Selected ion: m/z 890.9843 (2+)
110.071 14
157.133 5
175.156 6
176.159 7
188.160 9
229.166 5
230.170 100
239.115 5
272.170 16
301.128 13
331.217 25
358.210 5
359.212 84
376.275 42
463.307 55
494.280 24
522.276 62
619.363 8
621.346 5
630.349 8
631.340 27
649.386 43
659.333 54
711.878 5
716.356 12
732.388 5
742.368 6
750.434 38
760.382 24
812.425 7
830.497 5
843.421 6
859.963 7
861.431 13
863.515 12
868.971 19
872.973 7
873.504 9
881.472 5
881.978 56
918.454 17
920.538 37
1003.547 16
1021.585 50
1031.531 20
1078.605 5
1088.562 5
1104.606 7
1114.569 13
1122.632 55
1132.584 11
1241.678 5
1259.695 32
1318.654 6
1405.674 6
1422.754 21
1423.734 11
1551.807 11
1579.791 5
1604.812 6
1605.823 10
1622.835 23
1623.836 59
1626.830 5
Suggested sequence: [TMT6plex]-EYHTTGLTWSK[TMT6plex] - almost certain
Calculated mass: 1779.9561 Da | Precursor mass error: -1.2 ppm | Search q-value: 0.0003 | From protein: Adenylyl cyclase-associated protein (CAP1, A0A1D5Q032) | Location: 192-202 | Species: Gallus gallus
Fragment matches:
mz,ion
230.17,intact tag
359.21,b1
522.28,b2
881.98,prec-H2O++
463.31,y2
1122.63,y8
659.33,b3
1021.59,y7
649.39,y3
376.28,y1
750.43,y4
920.54,y6
1259.70,y9
631.34,a3
331.22,a1
494.28,a2
760.38,b4
1422.75,y10
1031.53,b7
918.45,b6
110.07,imm. H
861.43,b5
1114.57,b8-H2O
301.13,int. YH
863.52,y5
1132.58,b8
630.35,y9++
843.42,b5-H2O
1318.65,b9
742.37,b4-H2O
621.35,y9-H2O++
711.88,y10++
239.12,int. HT
1241.68,y9-H2O
732.39,a4

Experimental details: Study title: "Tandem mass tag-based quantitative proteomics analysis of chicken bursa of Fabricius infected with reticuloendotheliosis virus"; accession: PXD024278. Organism: Gallus gallus. The study examines how reticuloendotheliosis virus infection changes the proteome of the chicken bursa of Fabricius over time. Uninfected control chickens were compared with chickens 7, 14, 21 and 28 days after intraperitoneal infection, three chickens per group, using TMT labelling with all groups pooled in each multiplexed set. Sample conditions: strain: specific-pathogen-free chicken; material: bursa of Fabricius; fraction: 5. The peptides result from digestion with trypsin. How were the spectra acquired? On Q Exactive Plus, using HCD.